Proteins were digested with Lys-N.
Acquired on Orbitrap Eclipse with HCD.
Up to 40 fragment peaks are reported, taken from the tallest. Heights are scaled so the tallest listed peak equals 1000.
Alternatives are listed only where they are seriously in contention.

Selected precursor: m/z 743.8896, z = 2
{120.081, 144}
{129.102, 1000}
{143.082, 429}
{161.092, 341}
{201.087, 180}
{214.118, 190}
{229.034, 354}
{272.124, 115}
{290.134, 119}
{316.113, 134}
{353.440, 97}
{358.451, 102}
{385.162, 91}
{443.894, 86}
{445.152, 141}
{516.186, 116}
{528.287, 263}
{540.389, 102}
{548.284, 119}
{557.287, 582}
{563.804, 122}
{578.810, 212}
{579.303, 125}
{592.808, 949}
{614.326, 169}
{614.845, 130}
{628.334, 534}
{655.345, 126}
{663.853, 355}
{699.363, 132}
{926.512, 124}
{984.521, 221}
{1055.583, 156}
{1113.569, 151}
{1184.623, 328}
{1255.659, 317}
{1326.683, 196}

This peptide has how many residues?
Length: 15 residues.

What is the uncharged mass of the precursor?
1485.765 Da, found by subtracting 1.00728 from the m/z and multiplying the difference by 2.

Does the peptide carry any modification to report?
No, none to report.

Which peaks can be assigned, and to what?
{"161.092": "y2", "540.389": "b5", "984.521": "b9", "1113.569": "b10", "557.287": "b10²⁺", "1184.623": "b11", "592.808": "b11²⁺", "1255.659": "b12", "628.334": "b12²⁺", "1326.683": "b13", "663.853": "b13²⁺", "699.363": "b14²⁺", "143.082": "y2-H2O", "214.118": "y3-H2O", "548.284": "b10-H2O²⁺", "655.345": "b13-NH3²⁺", "201.087": "int(AE)", "272.124": "int(AEA)", "316.113": "int(AED)", "445.152": "int(AEDE)"}

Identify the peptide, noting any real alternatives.
* KIKVAEDEAEAAAAA, probability 99%

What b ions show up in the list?
b5, b9, b10, b11, b12, b13 and b14.

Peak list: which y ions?
y2.

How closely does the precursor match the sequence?
Theoretical m/z = 743.8910, thus error = -1.9 ppm.